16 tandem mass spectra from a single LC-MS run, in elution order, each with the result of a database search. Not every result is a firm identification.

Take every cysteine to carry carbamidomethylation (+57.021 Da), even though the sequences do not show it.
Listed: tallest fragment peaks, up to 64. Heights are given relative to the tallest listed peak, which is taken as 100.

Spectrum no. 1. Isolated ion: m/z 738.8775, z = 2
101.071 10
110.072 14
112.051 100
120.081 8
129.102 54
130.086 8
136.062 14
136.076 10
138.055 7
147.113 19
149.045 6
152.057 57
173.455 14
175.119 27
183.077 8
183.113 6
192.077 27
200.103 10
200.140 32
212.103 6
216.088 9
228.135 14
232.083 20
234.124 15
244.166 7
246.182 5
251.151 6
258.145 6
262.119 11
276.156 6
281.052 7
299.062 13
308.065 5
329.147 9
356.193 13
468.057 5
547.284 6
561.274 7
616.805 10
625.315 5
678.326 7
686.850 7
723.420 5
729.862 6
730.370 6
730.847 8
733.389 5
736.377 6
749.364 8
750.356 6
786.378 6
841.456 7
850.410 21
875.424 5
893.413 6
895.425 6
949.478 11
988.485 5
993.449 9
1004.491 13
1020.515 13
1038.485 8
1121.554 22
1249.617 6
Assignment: NLQTAVTACNKEK
Reliability: 0.99
Theoretical neutral mass: 1475.7402 Da | Bond coverage: 9 of 12 | Measured neutral mass: 1475.740 Da | Order taken from the database: N1-L2, C9-K11
Explained peaks:
- 147.11: y1
- 276.16: y2
- 678.33: y5
- 749.36: y6
- 850.41: y7
- 949.48: y8
- 1020.52: y9
- 1121.55: y10
- 1249.62: y11
- 625.32: y11^2
- 228.14: b2
- 356.19: b3
- 129.10: y1-H2O
- 130.09: y1-NH3
- 258.15: y2-H2O
- 616.81: y11-NH3^2
- 200.14: a2
- 730.37: precursor-NH3^2
- 101.07: Q immonium

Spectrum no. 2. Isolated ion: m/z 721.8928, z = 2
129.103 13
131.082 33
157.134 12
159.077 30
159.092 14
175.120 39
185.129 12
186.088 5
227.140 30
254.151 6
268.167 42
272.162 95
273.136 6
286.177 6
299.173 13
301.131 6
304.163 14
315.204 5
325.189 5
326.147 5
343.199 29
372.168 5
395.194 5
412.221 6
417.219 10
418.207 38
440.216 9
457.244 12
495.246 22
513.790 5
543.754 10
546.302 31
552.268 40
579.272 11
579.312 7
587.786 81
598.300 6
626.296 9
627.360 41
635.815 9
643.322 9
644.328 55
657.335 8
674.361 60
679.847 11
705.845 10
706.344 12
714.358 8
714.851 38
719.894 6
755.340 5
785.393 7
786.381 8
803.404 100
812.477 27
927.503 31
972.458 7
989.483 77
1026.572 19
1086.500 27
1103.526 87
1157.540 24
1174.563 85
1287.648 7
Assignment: ATIMVDGKPQQVR
Reliability: 0.98
Theoretical neutral mass: 1441.7711 Da | Bond coverage: 7 of 12 | Measured neutral mass: 1441.771 Da | Order taken from the database: A1-I3, G7-K8, Q10-V12
Explained peaks:
- 175.12: y1
- 627.36: y5
- 812.48: y7
- 927.50: y8
- 1026.57: y9
- 513.79: y9^2
- 579.31: y10^2
- 286.18: b3
- 417.22: b4
- 457.24: b9^2
- 268.17: b3-H2O

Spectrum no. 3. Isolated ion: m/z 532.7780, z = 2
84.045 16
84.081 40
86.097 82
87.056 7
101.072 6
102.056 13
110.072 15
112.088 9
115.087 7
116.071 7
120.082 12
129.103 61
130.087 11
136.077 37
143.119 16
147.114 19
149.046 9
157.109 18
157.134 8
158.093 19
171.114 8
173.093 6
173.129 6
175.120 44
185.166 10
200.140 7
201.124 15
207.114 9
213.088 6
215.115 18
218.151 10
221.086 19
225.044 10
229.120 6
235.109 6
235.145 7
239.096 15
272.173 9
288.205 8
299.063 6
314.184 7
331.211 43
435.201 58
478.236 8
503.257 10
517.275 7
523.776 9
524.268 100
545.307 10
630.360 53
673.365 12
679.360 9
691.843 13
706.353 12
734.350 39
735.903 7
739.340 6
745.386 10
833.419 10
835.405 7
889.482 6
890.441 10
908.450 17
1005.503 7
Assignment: RYDLGEVGR
Reliability: 0.99
Theoretical neutral mass: 1063.5411 Da | Bond coverage: 7 of 8 | Measured neutral mass: 1063.541 Da | Order taken from the database: G5-E6
Explained peaks:
- 175.12: y1
- 331.21: y3
- 517.28: y5
- 630.36: y6
- 745.39: y7
- 908.45: y8
- 435.20: b3
- 734.35: b6
- 833.42: b7
- 890.44: b8
- 157.11: y1-H2O
- 158.09: y1-NH3
- 215.12: y2-NH3
- 314.18: y3-NH3
- 706.35: a6
- 523.78: precursor-H2O^2
- 524.27: precursor-NH3^2
- 143.12: LG-CO internal
- 171.11: LG internal
- 201.12: DL-CO internal
- 229.12: DL internal
- 84.05: E-H2O immonium
- 86.10: L/I immonium
- 102.06: E immonium
- 112.09: R-NH3 immonium
- 136.08: Y immonium

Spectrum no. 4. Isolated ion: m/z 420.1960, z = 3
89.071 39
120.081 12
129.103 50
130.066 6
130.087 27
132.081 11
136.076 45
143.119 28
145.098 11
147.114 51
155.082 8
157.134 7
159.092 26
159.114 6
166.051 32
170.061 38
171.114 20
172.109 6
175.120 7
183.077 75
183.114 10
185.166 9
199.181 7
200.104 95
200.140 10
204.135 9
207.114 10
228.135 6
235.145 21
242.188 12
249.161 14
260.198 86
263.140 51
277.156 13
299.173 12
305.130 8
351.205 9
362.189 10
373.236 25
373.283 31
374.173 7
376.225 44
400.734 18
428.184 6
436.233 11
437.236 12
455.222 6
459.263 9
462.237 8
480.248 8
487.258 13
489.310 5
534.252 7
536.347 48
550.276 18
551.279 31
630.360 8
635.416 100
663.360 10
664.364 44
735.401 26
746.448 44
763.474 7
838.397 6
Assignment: WYADDKEFGK
Reliability: 0.90
Theoretical neutral mass: 1257.5666 Da | Bond coverage: 7 of 9 | Measured neutral mass: 1257.566 Da | Order taken from the database: W1-Y2, D5-K6
Explained peaks:
- 147.11: y1
- 204.14: y2
- 351.21: y3
- 480.25: y4
- 362.19: y6^2
- 838.40: y7
- 455.22: y8^2
- 129.10: y1-H2O
- 130.09: y1-NH3
- 462.24: y4-H2O
- 120.08: F immonium
- 136.08: Y immonium
- 159.09: W immonium

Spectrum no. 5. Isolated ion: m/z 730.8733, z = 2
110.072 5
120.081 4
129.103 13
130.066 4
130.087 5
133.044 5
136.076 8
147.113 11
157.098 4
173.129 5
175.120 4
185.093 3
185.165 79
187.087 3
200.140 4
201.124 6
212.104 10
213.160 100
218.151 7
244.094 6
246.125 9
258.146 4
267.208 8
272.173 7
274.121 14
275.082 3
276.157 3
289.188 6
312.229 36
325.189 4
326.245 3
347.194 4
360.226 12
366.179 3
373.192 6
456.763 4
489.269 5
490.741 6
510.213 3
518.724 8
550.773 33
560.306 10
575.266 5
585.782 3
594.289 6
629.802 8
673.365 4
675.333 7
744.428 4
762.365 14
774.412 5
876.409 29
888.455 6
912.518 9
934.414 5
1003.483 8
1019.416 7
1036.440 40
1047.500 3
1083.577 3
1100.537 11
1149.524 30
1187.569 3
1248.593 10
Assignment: VLVLCNSDAEAAAK
Reliability: 0.99
Theoretical neutral mass: 1459.7341 Da | Bond coverage: 12 of 13 | Measured neutral mass: 1459.732 Da | Order taken from the database: V1-L2
Explained peaks:
- 147.11: y1
- 218.15: y2
- 289.19: y3
- 360.23: y4
- 489.27: y5
- 560.31: y6
- 675.33: y7
- 762.37: y8
- 876.41: y9
- 1036.44: y10
- 518.72: y10^2
- 1149.52: y11
- 575.27: y11^2
- 1248.59: y12
- 213.16: b2
- 312.23: b3
- 129.10: y1-H2O
- 130.09: y1-NH3
- 200.14: y2-H2O
- 201.12: y2-NH3
- 1019.42: y10-NH3
- 510.21: y10-NH3^2
- 185.17: a2
- 274.12: LC internal
- 275.08: CN internal
- 326.25: LVL internal
- 373.19: VLC internal
- 133.04: C(cam) immonium

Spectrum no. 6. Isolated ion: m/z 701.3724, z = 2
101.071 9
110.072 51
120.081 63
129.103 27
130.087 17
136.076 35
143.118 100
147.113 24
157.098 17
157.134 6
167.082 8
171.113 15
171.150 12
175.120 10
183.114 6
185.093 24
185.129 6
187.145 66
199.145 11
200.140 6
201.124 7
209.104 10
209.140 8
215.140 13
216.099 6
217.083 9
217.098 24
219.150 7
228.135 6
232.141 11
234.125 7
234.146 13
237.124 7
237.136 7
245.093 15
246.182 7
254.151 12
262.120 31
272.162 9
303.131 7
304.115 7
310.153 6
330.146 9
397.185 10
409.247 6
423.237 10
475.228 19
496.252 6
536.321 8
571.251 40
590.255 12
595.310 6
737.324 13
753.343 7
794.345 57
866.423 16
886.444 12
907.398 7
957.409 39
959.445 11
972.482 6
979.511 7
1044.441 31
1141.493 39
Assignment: IATHILAFEGDSK
Reliability: 0.99
Theoretical neutral mass: 1400.7300 Da | Bond coverage: 6 of 12 | Measured neutral mass: 1400.730 Da | Order taken from the database: I1-A2, T3-H4, A7-D11
Explained peaks:
- 147.11: y1
- 234.15: y2
- 753.34: y7
- 866.42: y8
- 979.51: y9
- 185.13: b2
- 423.24: b4
- 536.32: b5
- 129.10: y1-H2O
- 130.09: y1-NH3
- 157.13: a2
- 310.15: ATH internal
- 110.07: H immonium
- 120.08: F immonium
Further peaks fit a co-eluting peptide: FNPSYGFDNEGR/2 at m/z 701.80, with y1 175.12, y2 232.14, b2 262.12, y4 475.23, y5 590.26, y6 737.32, y7 794.35, y8 957.41, y9 1044.44, y10 1141.49

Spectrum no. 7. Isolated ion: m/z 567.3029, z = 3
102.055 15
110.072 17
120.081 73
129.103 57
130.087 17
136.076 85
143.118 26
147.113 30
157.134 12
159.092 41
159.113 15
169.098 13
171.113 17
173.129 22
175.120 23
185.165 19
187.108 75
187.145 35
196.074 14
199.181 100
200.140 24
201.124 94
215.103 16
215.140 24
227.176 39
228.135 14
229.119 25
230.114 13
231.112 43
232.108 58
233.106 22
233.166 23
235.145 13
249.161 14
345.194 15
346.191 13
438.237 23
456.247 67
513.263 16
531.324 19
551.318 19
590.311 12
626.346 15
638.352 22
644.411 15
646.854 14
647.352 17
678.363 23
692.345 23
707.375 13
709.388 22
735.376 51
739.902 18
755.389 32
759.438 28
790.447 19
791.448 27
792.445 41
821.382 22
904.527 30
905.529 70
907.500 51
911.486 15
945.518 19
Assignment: MRPQLEWDLIRDK
Reliability: 0.90
Theoretical neutral mass: 1698.8876 Da | Bond coverage: 7 of 12 | Measured neutral mass: 1698.887 Da | Order taken from the database: M1-Q4, I10-D12
Explained peaks:
- 147.11: y1
- 531.32: y4
- 644.41: y5
- 759.44: y6
- 945.52: y7
- 513.26: b4
- 626.35: b5
- 755.39: b6
- 129.10: y1-H2O
- 130.09: y1-NH3
- 102.06: E immonium
- 159.09: W immonium

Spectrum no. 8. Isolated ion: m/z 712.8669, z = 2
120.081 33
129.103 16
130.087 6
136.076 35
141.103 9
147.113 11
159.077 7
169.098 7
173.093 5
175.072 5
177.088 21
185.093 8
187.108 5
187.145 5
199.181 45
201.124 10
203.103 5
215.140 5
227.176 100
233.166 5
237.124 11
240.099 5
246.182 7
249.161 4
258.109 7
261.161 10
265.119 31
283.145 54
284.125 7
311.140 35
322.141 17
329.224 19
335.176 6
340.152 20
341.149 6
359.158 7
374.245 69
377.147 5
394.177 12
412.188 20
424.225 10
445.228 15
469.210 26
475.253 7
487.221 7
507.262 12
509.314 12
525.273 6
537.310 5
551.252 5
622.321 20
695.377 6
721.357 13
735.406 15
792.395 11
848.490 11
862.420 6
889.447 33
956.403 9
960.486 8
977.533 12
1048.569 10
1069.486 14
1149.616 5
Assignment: SSTTAELIFNDVK
Reliability: 0.99
Theoretical neutral mass: 1423.7195 Da | Bond coverage: 10 of 12 | Measured neutral mass: 1423.719 Da | Order taken from the database: N10-D11
Explained peaks:
- 147.11: y1
- 246.18: y2
- 475.25: y4
- 622.32: y5
- 735.41: y6
- 848.49: y7
- 977.53: y8
- 1048.57: y9
- 1149.62: y10
- 175.07: b2
- 129.10: y1-H2O
- 130.09: y1-NH3
- 258.11: b3-H2O
- 359.16: b4-H2O
- 120.08: F immonium

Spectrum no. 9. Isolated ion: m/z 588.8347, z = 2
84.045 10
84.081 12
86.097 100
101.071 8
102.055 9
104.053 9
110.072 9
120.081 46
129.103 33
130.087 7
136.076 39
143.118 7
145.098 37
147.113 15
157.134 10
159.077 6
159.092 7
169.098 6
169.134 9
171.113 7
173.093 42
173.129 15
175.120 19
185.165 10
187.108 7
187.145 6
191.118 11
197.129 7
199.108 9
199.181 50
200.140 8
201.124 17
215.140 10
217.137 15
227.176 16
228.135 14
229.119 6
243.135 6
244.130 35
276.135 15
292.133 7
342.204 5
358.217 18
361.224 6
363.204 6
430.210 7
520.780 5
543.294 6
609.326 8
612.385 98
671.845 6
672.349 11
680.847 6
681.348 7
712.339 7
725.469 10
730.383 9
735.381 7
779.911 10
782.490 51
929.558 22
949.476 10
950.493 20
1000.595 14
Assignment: IINNILDFSK
Reliability: 0.90
Theoretical neutral mass: 1175.6550 Da | Bond coverage: 3 of 9 | Measured neutral mass: 1175.655 Da | Order taken from the database: N3-I5, L6-S9
Explained peaks:
- 147.11: y1
- 609.33: y5
- 950.49: y8
- 227.18: b2
- 129.10: y1-H2O
- 130.09: y1-NH3
- 363.20: y3-H2O
- 199.18: a2
- 342.20: ILD internal
- 84.08: K-NH3 immonium
- 86.10: L/I immonium
- 120.08: F immonium

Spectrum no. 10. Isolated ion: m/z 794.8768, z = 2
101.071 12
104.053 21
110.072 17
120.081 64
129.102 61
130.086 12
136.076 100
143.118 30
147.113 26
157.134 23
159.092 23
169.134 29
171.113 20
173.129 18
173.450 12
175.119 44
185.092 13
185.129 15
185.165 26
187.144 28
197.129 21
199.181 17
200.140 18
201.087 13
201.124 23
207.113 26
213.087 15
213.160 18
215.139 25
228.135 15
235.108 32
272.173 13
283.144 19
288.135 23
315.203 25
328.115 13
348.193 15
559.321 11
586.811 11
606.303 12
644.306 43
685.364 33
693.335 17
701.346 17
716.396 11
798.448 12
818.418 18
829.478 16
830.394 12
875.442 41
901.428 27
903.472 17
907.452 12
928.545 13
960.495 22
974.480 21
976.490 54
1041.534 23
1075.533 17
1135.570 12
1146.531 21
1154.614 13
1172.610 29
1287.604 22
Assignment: GIMPDDGPLSALSCR
Reliability: 0.99
Theoretical neutral mass: 1587.7385 Da | Bond coverage: 8 of 14 | Measured neutral mass: 1587.739 Da | Order taken from the database: G1-I2, P4-D5, P8-L9, A11-C14
Explained peaks:
- 175.12: y1
- 606.30: y5
- 693.34: y6
- 903.47: y8
- 960.50: y9
- 1075.53: y10
- 1287.60: y12
- 644.31: y12^2
- 171.11: b2
- 143.12: a2
- 104.05: M immonium
Further peaks fit a co-eluting peptide: AKEWICTICGYVAEGEEAPAK/3 at m/z 794.71, with y1 147.11, b2 200.14, y3 315.20, y7 701.35, y8 830.39, y9 901.43

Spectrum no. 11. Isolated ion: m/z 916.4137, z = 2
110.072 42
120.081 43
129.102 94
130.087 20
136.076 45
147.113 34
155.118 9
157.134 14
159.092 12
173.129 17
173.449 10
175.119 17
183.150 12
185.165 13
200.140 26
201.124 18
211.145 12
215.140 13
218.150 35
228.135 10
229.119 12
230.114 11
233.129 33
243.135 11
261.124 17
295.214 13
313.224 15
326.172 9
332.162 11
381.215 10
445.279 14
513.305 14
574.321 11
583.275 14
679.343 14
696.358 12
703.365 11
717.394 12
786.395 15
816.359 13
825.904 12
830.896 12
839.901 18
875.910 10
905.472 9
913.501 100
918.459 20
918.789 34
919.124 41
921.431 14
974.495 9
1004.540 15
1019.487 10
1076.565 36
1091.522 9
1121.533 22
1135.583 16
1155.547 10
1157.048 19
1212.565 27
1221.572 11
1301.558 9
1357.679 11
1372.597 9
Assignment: SLPYASDGDWEMVAYK
Reliability: 0.60
Measured neutral mass: 1830.813 Da
Explained peaks:
- 147.11: y1
- 381.22: y3
- 816.36: y14^2
- 201.12: b2
- 129.10: y1-H2O
- 130.09: y1-NH3
- 173.13: a2
- 136.08: Y immonium
- 159.09: W immonium

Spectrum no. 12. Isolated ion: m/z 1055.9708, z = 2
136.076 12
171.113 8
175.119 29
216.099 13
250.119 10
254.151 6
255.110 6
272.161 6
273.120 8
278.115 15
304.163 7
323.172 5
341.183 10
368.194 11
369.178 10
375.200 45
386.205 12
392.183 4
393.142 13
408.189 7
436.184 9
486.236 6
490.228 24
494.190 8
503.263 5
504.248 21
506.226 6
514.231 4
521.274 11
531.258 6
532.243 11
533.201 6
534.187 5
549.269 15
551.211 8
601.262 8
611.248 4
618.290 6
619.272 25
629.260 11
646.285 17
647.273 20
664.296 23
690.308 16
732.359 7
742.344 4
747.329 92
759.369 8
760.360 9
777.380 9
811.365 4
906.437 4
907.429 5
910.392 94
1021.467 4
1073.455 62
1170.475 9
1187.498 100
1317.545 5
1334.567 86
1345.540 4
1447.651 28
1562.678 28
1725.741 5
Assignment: LGTNYDLFNYYGAEDAER
Reliability: 0.98
Theoretical neutral mass: 2109.9280 Da | Bond coverage: 16 of 17 | Measured neutral mass: 2109.927 Da | Order taken from the database: L1-G2
Explained peaks:
- 175.12: y1
- 304.16: y2
- 375.20: y3
- 490.23: y4
- 619.27: y5
- 690.31: y6
- 747.33: y7
- 910.39: y8
- 1073.46: y9
- 1187.50: y10
- 1334.57: y11
- 1447.65: y12
- 1562.68: y13
- 1725.74: y14
- 171.11: b2
- 272.16: b3
- 386.21: b4
- 549.27: b5
- 664.30: b6
- 777.38: b7
- 601.26: y5-H2O
- 1170.48: y10-NH3
- 1317.55: y11-NH3
- 254.15: b3-H2O
- 368.19: b4-H2O
- 369.18: b4-NH3
- 531.26: b5-H2O
- 532.24: b5-NH3
- 646.29: b6-H2O
- 647.27: b6-NH3
- 759.37: b7-H2O
- 760.36: b7-NH3
- 906.44: b8-H2O
- 907.43: b8-NH3
- 1021.47: b9-NH3
- 521.27: a5
- 216.10: TN internal
- 250.12: NY-CO internal
- 255.11: GTN-H2O internal
- 273.12: GTN internal
- 278.12: NY internal
- 392.18: YDL internal
- 393.14: NYD internal
- 436.18: GTNY internal
- 494.19: TNYD internal
- 506.23: NYDL internal
- 136.08: Y immonium

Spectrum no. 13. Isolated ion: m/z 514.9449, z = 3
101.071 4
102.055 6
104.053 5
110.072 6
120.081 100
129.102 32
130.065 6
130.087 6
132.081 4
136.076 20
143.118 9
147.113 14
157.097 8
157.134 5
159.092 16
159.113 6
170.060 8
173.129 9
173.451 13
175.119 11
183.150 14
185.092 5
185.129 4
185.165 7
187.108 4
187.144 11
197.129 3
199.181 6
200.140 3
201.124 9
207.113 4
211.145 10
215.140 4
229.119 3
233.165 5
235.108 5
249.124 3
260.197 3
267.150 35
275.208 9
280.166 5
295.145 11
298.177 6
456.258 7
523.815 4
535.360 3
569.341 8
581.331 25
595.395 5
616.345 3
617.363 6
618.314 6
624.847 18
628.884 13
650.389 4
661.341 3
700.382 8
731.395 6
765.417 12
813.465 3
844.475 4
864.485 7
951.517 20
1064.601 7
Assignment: FFSPLSVDDFIKK
Reliability: 0.99
Theoretical neutral mass: 1541.8130 Da | Bond coverage: 10 of 12 | Measured neutral mass: 1541.813 Da | Order taken from the database: F10-I11
Explained peaks:
- 147.11: y1
- 275.21: y2
- 535.36: y4
- 650.39: y5
- 765.42: y6
- 864.49: y7
- 951.52: y8
- 1064.60: y9
- 581.33: y10^2
- 624.85: y11^2
- 295.15: b2
- 129.10: y1-H2O
- 130.09: y1-NH3
- 661.34: b6-H2O
- 267.15: a2
- 157.10: SP-CO internal
- 159.11: SV-CO internal
- 173.13: LS-CO internal
- 183.15: PL-CO internal
- 185.09: SP internal
- 187.11: SV internal
- 201.12: LS internal
- 207.11: FS-CO internal
- 211.15: PL internal
- 235.11: FS internal
- 280.17: SPL-H2O internal
- 298.18: SPL internal
- 120.08: F immonium

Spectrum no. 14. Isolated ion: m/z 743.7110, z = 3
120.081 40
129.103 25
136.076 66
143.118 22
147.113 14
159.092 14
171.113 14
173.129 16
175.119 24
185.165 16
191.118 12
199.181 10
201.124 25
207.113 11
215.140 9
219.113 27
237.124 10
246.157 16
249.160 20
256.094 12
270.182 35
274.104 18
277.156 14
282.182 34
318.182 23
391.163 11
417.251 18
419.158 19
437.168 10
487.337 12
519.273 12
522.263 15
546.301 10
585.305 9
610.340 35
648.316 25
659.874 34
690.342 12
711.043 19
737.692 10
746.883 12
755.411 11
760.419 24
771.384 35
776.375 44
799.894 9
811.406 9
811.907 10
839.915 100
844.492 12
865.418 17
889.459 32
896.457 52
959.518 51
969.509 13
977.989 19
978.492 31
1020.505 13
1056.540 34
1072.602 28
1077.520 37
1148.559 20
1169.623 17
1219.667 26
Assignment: VTVLSMGPPQAAGMLQECIAR
Reliability: 0.99
Theoretical neutral mass: 2228.1116 Da | Bond coverage: 13 of 20 | Measured neutral mass: 2228.111 Da | Order taken from the database: V1-T2, V3-S5, P8-A11, C18-I19
Explained peaks:
- 175.12: y1
- 246.16: y2
- 519.27: y4
- 648.32: y5
- 776.38: y6
- 889.46: y7
- 1020.51: y8
- 1077.52: y9
- 1148.56: y10
- 771.38: y14^2
- 799.89: y15^2
- 865.42: y16^2
- 201.12: b2
- 282.18: b3-H2O
- 173.13: a2

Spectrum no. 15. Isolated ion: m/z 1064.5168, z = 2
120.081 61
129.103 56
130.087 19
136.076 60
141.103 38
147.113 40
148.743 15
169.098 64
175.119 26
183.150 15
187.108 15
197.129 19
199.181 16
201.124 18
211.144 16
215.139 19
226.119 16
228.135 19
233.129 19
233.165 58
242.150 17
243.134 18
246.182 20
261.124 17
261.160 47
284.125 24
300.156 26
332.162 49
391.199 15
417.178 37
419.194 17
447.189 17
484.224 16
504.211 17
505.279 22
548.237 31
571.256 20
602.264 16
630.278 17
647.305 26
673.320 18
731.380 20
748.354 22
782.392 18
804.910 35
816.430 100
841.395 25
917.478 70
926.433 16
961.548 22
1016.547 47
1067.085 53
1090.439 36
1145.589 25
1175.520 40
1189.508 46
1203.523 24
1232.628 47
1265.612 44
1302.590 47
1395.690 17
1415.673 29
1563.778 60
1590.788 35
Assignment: FIVSPGFDPEIVDYCIEK
Reliability: 0.90
Theoretical neutral mass: 2127.0234 Da | Bond coverage: 5 of 17 | Measured neutral mass: 2127.019 Da | Order taken from the database: F1-I2, V3-S4, P5-D8, P9-I11, V12-E17
Explained peaks:
- 147.11: y1
- 926.43: y7
- 1265.61: y10
- 841.40: y14^2
- 261.16: b2
- 129.10: y1-H2O
- 130.09: y1-NH3
- 233.17: a2
- 120.08: F immonium
- 136.08: Y immonium

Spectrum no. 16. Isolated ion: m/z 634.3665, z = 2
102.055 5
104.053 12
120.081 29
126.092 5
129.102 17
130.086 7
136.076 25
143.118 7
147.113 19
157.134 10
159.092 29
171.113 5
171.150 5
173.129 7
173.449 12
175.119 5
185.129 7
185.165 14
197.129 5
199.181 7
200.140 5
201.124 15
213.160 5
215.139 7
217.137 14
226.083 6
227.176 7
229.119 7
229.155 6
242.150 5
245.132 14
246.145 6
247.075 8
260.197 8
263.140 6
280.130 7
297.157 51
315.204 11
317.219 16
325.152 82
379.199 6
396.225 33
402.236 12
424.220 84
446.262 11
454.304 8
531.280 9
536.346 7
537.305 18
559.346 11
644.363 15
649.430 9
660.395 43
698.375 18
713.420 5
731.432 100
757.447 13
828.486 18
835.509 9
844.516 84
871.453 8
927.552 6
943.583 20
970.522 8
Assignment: (pyro)-QNVVLATIEGLK
Reliability: 0.99
Theoretical neutral mass: 1266.7184 Da | Bond coverage: 10 of 11 | Measured neutral mass: 1266.718 Da | Order taken from the database: Q1-N2
Explained peaks:
- 147.11: y1
- 260.20: y2
- 317.22: y3
- 446.26: y4
- 559.35: y5
- 660.40: y6
- 731.43: y7
- 844.52: y8
- 943.58: y9
- 226.08: b2
- 325.15: b3
- 424.22: b4
- 537.31: b5
- 129.10: y1-H2O
- 130.09: y1-NH3
- 713.42: y7-H2O
- 297.16: a3
- 396.23: a4
- 143.12: GL-CO internal
- 157.13: LA-CO internal
- 171.11: GL internal
- 185.13: LA internal
- 185.17: VL-CO internal
- 197.13: TI-H2O internal
- 213.16: VL internal
- 215.14: TI internal
- 102.06: E immonium

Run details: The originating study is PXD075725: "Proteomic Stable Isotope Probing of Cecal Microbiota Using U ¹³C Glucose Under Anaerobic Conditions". Conditions of this sample: organism: mouse cecal microbiota; treatment: 100% U-13C glucose labelling; medium: deoxygenated M9 medium with 0.3 g/L sodium thioglycolate; setting: anaerobic incubation. The digesting enzyme was trypsin. Mass spectrometer: Orbitrap Fusion Lumos. Fragmentation method: HCD.